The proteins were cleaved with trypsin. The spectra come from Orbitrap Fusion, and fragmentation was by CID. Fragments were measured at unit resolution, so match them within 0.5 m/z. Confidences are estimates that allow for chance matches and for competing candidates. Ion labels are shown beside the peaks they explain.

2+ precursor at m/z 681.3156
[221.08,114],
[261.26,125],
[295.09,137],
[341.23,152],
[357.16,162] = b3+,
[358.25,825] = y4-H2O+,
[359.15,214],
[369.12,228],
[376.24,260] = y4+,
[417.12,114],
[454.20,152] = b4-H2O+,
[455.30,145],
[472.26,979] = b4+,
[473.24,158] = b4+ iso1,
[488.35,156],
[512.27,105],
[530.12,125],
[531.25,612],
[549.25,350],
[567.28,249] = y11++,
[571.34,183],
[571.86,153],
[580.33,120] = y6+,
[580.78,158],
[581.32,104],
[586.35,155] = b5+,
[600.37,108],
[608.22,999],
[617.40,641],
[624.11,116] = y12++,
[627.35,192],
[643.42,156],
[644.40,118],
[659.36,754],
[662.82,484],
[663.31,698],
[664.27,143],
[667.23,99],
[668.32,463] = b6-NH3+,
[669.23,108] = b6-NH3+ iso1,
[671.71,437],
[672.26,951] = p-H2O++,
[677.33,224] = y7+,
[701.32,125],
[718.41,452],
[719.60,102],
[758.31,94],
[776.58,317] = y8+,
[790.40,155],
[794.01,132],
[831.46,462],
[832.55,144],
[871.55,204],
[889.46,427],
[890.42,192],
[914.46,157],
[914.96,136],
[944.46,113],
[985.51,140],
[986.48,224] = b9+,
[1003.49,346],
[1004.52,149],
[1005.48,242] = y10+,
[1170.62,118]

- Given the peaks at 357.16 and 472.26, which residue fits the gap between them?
  Delta = 115.10; match: aspartate (D) (residue mass 115.03).

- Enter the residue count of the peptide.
  13 amino acid residues.

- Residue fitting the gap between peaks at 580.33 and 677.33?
  A difference of 97.00 is observed; it matches proline (P), residue mass 97.05.

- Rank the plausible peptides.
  {"DLQDNVPGFGGDK": "99%"}